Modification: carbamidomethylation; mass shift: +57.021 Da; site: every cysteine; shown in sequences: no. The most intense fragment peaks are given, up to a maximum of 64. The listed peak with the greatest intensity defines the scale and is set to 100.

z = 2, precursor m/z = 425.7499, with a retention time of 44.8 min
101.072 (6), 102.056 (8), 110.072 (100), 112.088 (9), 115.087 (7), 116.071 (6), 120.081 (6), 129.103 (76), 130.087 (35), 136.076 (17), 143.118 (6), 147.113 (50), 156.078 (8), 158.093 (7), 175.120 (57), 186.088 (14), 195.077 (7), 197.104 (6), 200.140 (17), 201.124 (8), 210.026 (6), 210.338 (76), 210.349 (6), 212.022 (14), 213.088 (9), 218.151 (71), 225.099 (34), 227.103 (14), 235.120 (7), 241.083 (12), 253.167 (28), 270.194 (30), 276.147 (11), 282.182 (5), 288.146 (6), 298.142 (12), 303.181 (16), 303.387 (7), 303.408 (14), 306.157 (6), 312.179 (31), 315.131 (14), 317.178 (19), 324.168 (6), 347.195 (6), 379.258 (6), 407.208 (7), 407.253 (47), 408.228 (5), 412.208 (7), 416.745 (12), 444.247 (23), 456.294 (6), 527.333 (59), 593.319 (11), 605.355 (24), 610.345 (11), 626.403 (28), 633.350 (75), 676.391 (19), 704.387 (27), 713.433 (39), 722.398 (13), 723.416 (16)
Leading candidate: LRHPEAK - almost certain
Modified residues: none | Chemical formula: C37H63N13O10 | Monoisotopic mass: 849.4821 Da | Precursor error: +3.7 ppm | Intensity explained: 52% | Cleavages seen: 5 of 6 | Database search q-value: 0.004 | Protein match: 2-oxoglutarate dehydrogenase, mitochondrial (Ogdh1, A8JNU6) | Species: Drosophila melanogaster | Peptide ends: one end was not made by the enzyme
Annotation:
147.113 y1
218.151 y2
347.195 y3
444.247 y4
270.194 b2
407.253 b3
633.350 b5
317.178 b5^2
704.387 b6
129.103 y1-18
130.087 y1-17
200.140 y2-18
201.124 y2-17
253.167 b2-17
379.258 a3
605.355 a5
676.391 a6
416.745 precursor-18^2
298.142 PEA internal
102.056 immonium E
110.072 immonium H
112.088 immonium R-17

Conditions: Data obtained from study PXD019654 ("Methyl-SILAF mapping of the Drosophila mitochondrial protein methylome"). Sample organism: Drosophila melanogaster. Peptides were produced with trypsin as the protease. MS2 fragmentation method: HCD.